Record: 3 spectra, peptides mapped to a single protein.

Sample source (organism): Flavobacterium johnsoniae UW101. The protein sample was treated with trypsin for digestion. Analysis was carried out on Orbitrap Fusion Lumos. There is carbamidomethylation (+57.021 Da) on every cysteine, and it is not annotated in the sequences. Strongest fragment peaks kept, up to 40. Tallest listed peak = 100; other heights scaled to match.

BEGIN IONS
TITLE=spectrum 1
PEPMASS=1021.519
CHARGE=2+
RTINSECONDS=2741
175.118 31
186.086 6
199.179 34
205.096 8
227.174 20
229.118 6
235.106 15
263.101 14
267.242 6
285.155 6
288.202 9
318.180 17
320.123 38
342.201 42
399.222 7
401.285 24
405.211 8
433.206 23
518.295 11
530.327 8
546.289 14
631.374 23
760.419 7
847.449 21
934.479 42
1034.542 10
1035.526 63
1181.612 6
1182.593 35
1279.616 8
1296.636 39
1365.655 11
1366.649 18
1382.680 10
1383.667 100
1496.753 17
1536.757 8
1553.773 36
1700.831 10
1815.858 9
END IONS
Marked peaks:
y1 +R	175.118
y2 +I	288.202
y3 +L	401.285
y4 +E	530.327
y5 +T	631.374
y6 +Q(deam)	760.419
y7 +S	847.449
y8 +S	934.479
y9 +T	1035.526
y10 +F	1182.593
y11 +N	1296.636
y12 +S	1383.667
y13 +L	1496.753
y14 +G	1553.773
y15 +F	1700.831
y16 +D	1815.858
b2 +IL	227.174
b3 +D	342.201
b5 +FG	546.289
y11-NH3	1279.616
y12-H2O	1365.655
y12-NH3	1366.649
y14-NH3	1536.757
a2	199.179
a5	518.295
FG internal	205.096
LD internal	229.118
DF-CO internal	235.106
DF internal	263.101
FGL internal	318.180
DFG internal	320.123
FGLS internal	405.211
LDFG internal	433.206
Interpretation: ILDFGLSNFTSSQ(deam)TELIR (confident, 99%)

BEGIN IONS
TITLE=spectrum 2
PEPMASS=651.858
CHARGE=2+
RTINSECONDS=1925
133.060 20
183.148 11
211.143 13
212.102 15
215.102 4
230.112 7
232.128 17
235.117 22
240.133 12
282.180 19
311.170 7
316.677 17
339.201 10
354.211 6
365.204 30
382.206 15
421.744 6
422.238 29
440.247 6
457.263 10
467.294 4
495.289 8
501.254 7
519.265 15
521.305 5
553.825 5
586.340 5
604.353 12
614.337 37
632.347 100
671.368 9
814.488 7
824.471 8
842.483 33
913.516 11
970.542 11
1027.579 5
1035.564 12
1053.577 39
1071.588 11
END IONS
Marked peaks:
y1 +N	133.060
y2 +V	232.128
y7	671.368
b2 +HP	235.117
b5 +ANV	519.265
b6 +I	632.347
b6^2	316.677
b7^2 +P	365.204
b8 +I	842.483
b8^2	421.744
b9 +A	913.516
b9^2	457.263
b10 +G	970.542
b11 +T	1071.588
y2-NH3	215.102
b5-H2O	501.254
b6-H2O	614.337
b8-H2O	824.471
b11-H2O	1053.577
a6	604.353
a8	814.488
IP-CO internal	183.148
IP internal	211.143
AGT-H2O internal	212.102
AGT internal	230.112
PIA internal	282.180
PIAG internal	339.201
PANV internal	382.206
PIAGT internal	440.247
PANVI internal	495.289
Interpretation: HPANVIPIAGTVN (confident, 99%)

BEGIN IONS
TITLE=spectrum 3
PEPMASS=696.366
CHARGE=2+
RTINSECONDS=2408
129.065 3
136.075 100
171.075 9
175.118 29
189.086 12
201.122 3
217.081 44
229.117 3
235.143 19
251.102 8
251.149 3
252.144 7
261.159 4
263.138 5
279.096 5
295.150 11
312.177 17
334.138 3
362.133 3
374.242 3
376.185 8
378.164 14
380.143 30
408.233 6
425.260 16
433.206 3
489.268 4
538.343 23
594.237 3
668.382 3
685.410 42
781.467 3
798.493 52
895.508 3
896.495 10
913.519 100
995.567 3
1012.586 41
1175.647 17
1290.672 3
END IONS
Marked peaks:
y1 +R	175.118
y2 +H	312.177
y3 +L	425.260
y4 +L	538.343
y5 +F	685.410
y6 +L	798.493
y7 +D	913.519
y8 +V	1012.586
y9 +Y	1175.647
y10 +D	1290.672
b2 +TD	217.081
b3 +Y	380.143
b5 +VD	594.237
y2-NH3	295.150
y3-NH3	408.233
y5-NH3	668.382
y6-NH3	781.467
y7-H2O	895.508
y7-NH3	896.495
y8-NH3	995.567
b3-H2O	362.133
a2	189.086
DL-CO internal	201.122
DL internal	229.117
YV-CO internal	235.143
DY-CO internal	251.102
LH internal	251.149
LF internal	261.159
YV internal	263.138
DY internal	279.096
LFL internal	374.242
DLF internal	376.185
DYV internal	378.164
DLFL internal	489.268
Imm-Y	136.075
Interpretation: TDYVDLFLLHR (confident, 99%)

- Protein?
  Aldo/keto reductase (Fjoh_0714, A5FM22).

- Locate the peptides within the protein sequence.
  TDYVDLFLLHR (114-124), ILDFGLSNFTSSQTELIR (147-164), HPANVIPIAGTVN (245-257).

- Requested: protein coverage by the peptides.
  They cover 14% of the protein, 42 of its 290 residues.